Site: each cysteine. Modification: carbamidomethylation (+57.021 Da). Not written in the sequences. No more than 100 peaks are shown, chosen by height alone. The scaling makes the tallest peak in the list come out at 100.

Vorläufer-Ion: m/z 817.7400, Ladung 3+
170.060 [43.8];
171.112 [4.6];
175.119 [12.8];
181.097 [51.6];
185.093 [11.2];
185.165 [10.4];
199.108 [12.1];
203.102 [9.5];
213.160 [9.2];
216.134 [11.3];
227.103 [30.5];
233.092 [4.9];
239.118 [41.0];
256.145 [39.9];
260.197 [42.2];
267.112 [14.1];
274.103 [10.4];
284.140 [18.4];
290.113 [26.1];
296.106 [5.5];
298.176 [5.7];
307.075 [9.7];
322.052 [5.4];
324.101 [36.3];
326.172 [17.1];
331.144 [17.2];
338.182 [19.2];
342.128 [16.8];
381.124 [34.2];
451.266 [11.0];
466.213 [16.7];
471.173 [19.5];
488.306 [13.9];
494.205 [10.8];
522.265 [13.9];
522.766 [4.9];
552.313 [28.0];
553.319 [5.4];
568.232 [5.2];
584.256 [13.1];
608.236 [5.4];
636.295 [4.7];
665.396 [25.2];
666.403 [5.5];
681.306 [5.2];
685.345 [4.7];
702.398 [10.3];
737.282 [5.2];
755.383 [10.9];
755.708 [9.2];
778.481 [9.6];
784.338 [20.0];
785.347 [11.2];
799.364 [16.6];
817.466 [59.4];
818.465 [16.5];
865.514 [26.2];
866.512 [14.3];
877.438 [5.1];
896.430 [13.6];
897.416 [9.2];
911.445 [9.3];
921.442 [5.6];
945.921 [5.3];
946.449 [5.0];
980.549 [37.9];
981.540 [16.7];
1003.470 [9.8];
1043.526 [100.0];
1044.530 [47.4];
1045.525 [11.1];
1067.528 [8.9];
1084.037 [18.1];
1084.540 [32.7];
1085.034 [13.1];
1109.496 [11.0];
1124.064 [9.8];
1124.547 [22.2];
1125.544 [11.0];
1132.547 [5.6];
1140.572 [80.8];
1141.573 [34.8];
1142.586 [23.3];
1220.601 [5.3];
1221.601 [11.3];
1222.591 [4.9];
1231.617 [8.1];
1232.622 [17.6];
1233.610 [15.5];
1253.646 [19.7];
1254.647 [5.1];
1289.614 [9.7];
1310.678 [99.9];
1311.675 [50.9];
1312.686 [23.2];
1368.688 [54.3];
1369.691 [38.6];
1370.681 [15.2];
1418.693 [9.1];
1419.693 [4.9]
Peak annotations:
175.119: y_1
338.182: y_2
451.266: y_3
552.313: y_4
665.396: y_5
778.481: y_6
865.514: y_7
980.549: y_8
1140.572: y_9
1253.646: y_10
1310.678: y_11
1067.528: y_17²⁺
331.144: internal CGL
381.124: internal YCG
494.205: internal YCGL
553.319: y_4 13C
666.403: y_5 13C
866.512: y_7 13C
1141.573: y_9 13C
1142.586: y_9 13C2
1254.647: y_10 13C
1311.675: y_11 13C
1312.686: y_11 13C2
Suggested sequence: FIGRESKYCGLCDSIITIYR (confidence 99%)
Monoisotopic mass: 2450.2086 Da
Precursor error: -4.3 ppm
Intensity explained: 32%
Bonds covered: 12 of 19
Source protein: Mitochondrial carrier homolog 2 (MTCH2, Q9Y6C9)
Species: Homo sapiens
Neutral mass: 2450.198 Da
Order taken from the database: F1-G3, R4-C9

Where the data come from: The sample was sourced from Homo sapiens. Peptide fragmentation: HCD.